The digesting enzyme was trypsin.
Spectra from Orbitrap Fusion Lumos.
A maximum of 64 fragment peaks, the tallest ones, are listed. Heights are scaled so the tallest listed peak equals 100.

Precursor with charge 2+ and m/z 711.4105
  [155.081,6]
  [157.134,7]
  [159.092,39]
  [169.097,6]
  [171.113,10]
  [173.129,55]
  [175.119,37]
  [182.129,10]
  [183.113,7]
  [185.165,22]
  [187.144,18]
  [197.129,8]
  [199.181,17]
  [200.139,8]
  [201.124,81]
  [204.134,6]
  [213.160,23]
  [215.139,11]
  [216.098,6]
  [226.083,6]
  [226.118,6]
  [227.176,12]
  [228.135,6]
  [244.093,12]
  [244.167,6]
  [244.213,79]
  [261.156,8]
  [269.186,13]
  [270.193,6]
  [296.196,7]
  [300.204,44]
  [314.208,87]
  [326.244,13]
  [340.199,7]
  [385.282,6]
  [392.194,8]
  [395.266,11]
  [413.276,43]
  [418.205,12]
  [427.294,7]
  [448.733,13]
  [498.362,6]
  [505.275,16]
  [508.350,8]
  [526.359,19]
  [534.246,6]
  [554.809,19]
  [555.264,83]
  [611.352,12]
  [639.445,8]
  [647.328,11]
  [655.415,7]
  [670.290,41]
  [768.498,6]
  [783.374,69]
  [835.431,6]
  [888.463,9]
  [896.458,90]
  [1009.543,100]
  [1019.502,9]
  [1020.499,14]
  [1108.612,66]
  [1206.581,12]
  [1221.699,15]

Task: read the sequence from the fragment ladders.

Charge 2+ and m/z 711.4105 put the neutral mass of the precursor at 1420.806 Da.

y series | from C-terminus | start H2O + H+ (19.018):
y1 175.119: +156.101 = R
y 418.205: +243.086 = perhaps D + Q, or E + N, or G + W (order unknown)
y 555.264: +137.059 = H
y 670.290: +115.026 = D
y 783.374: +113.084 = L/I
y 896.458: +113.084 = L/I
y 1009.543: +113.085 = L/I
y 1108.612: +99.069 = V
y 1221.699: +113.087 = L/I
Final y -> MH+: 200.11 = perhaps L/I + S, or T + V (order unknown)

For the b series, read from the N-terminus and start from a proton (1.007):
b2 201.124: +200.117 = perhaps L/I + S, or T + V (order unknown)
b3 314.208: +113.084 = L/I
b4 413.276: +99.068 = V
b5 526.359: +113.083 = L/I
b6 639.445: +113.086 = L/I

Reading, N- to C-terminus: [200.117]LVLLLDH[243.086]R (unresolved stretches are given as masses). Each L may be isoleucine.

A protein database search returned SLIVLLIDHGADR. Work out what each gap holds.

The gap of 200.117 is SL, calculated 200.116.
The gap of 243.086 is GAD, calculated 243.086.
Its calculated mass is 1420.804 Da, and the precursor gives 1420.806.

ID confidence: 99%
Ions assigned: 173.129 a2, 175.119 y1, 183.113 b2-H2O, 185.165 internal-IV-CO, 199.181 internal-LI-CO, 201.124 b2, 213.160 internal-IV, 227.176 internal-LI, 244.093 internal-GAD, 296.196 b3-H2O, 314.208 b3, 326.244 internal-LIV, 385.282 a4, 392.194 y7^2+, 395.266 b4-H2O, 413.276 b4, 418.205 y4, 448.733 y8^2+, 498.362 a5, 505.275 y9^2+, 508.350 b5-H2O, 526.359 b5, 554.809 y10^2+, 555.264 y5, 611.352 y11^2+, 639.445 b6, 670.290 y6, 783.374 y7, 896.458 y8, 1009.543 y9, 1108.612 y10, 1221.699 y11